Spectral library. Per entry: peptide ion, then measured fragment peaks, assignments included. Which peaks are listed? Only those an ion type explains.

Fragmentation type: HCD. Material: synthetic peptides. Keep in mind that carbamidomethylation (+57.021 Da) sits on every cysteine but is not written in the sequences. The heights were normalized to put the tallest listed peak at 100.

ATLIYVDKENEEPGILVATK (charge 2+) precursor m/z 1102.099
248.160 / 24 <y2>
268.166 / 64 <b3-18>
286.177 / 16 <b3>
319.198 / 57 <y3>
371.264 / 19 <a4>
381.247 / 14 <b4-18>
399.260 / 50 <b4>
418.266 / 37 <y4>
480.319 / 10 <int(PGILV)>
531.353 / 46 <y5>
534.330 / 10 <a5>
562.323 / 32 <b5>
643.381 / 13 <b6-18>
661.396 / 22 <b6>
771.892 / 10 <y14^2>
776.413 / 15 <b7>
780.379 / 16 <b14^2>
798.509 / 100 <y8>
821.442 / 14 <y15^2>
836.922 / 16 <b15^2>
837.417 / 18 <b15^2 iso1>
893.471 / 12 <b16^2>
902.968 / 26 <y16^2>
903.472 / 35 <y16^2 iso1>
927.550 / 23 <y9>
959.512 / 13 <y17^2>
960.014 / 22 <y17^2 iso1>
1016.051 / 13 <y18^2>
1033.551 / 27 <b9>
1056.612 / 15 <y10>
1093.097 / 52 <p-18^2>
1093.591 / 99 <p-17^2>
1170.630 / 31 <y11>
1276.651 / 26 <b11>
1299.694 / 34 <y12>
1388.680 / 11 <b12-17>
1405.681 / 62 <b12>
1427.780 / 28 <y13>
1542.802 / 42 <y14>
1641.869 / 24 <y15>
1672.846 / 18 <b15>
1786.914 / 10 <y16-18>
1804.951 / 21 <y16>
1884.964 / 10 <b17>
Match confidence: 99%

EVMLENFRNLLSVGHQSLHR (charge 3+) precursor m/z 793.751
102.055 / 14 <a1>
104.052 / 8 <M immonium>
110.071 / 46 <H immonium>
120.081 / 37 <F immonium>
175.119 / 49 <y1>
201.124 / 100 <a2>
211.107 / 14 <b2-18>
227.175 / 10 <int(LL)>
229.118 / 51 <b2>
244.092 / 8 <int(EN)>
245.130 / 11 <int(ML)>
251.151 / 9 <int(LH)>
360.159 / 15 <b3>
389.210 / 13 <y6^2>
417.720 / 8 <y7^2>
512.296 / 28 <y4>
622.340 / 8 <y5-18>
640.358 / 31 <y5>
777.406 / 19 <y6>
834.432 / 51 <y7>
889.488 / 21 <y15^2>
933.503 / 18 <y8>
954.003 / 28 <y16^2>
1002.524 / 11 <y9-18>
1003.510 / 9 <y9-17>
1010.548 / 35 <y17^2>
1019.497 / 8 <b8>
1020.532 / 37 <y9>
1067.550 / 12 <y18-17^2>
1076.068 / 57 <y18^2>
1115.538 / 10 <b9-18>
1246.624 / 9 <b10>
Match confidence: 99%

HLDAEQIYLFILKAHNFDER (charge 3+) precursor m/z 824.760
110.072 / 28 <H immonium>
120.081 / 22 <F immonium>
136.076 / 13 <Y immonium>
175.119 / 15 <y1>
223.155 / 40 <a2>
251.150 / 69 <b2>
304.161 / 68 <y2>
366.179 / 12 <b3>
542.281 / 17 <b9^2>
615.813 / 11 <b10^2>
680.301 / 12 <y5>
807.401 / 23 <b7>
817.359 / 29 <y6>
818.749 / 37 <p-18^3>
819.094 / 50 <p-17^3>
888.396 / 43 <y7>
1016.502 / 24 <y8>
1018.546 / 13 <y16^2>
1054.055 / 18 <y17^2>
1083.554 / 19 <b9>
1085.054 / 48 <b18^2>
1111.564 / 100 <y18^2>
1129.588 / 18 <y9>
1168.114 / 34 <y19^2>
1230.631 / 19 <b10>
1343.706 / 11 <b11>
Match confidence: 99%

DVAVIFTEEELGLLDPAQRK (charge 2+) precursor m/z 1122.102
120.081 / 3 <F immonium>
129.102 / 3 <y1-18>
143.118 / 3 <int(VA-28)>
171.113 / 3 <int(VA)>
185.164 / 2 <int(VI-28)>
187.108 / 15 <a2>
213.160 / 2 <int(VI)>
215.103 / 26 <b2>
233.165 / 2 <int(IF-28)>
249.123 / 2 <int(FT)>
261.160 / 2 <int(IF)>
284.197 / 2 <int(AVI)>
286.140 / 64 <b3>
297.158 / 2 <int(PAQ)>
303.213 / 1 <y2>
357.213 / 6 <a4>
385.208 / 28 <b4>
399.225 / 5 <int(GLLD)>
431.269 / 2 <y3>
453.258 / 4 <int(PAQR)>
498.292 / 5 <b5>
582.336 / 11 <y5-17>
599.362 / 100 <y5>
714.393 / 5 <y6>
827.471 / 3 <y7>
857.437 / 2 <b8-18>
940.551 / 3 <y8>
997.580 / 10 <y9>
1110.672 / 6 <y10>
1239.708 / 3 <y11>
1240.702 / 3 <y11 iso1>
1368.748 / 4 <y12>
1497.808 / 3 <y13>
1598.846 / 5 <y14>
1745.923 / 5 <y15>
1858.982 / 2 <y16>
Match confidence: 99%

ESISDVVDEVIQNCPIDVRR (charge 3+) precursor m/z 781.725
175.119 / 55 <y1>
189.086 / 18 <a2>
199.071 / 36 <b2-18>
217.082 / 28 <b2>
312.156 / 30 <b3-18>
344.145 / 29 <int(VDE)>
430.289 / 59 <y3>
514.218 / 14 <b5-18>
579.298 / 15 <y9^2>
635.845 / 15 <y10^2>
685.369 / 28 <y11^2>
738.432 / 19 <y6-17>
740.886 / 20 <y12-18^2>
749.893 / 100 <y12^2>
807.407 / 70 <y13^2>
856.938 / 80 <y14^2>
906.471 / 38 <y15^2>
906.976 / 47 <y15^2 iso1>
963.984 / 29 <y16^2>
964.493 / 40 <y16^2 iso1>
1007.509 / 73 <y17^2>
1012.493 / 22 <y8-17>
1064.052 / 17 <y18^2>
1140.558 / 20 <y9-17>
Match confidence: 99%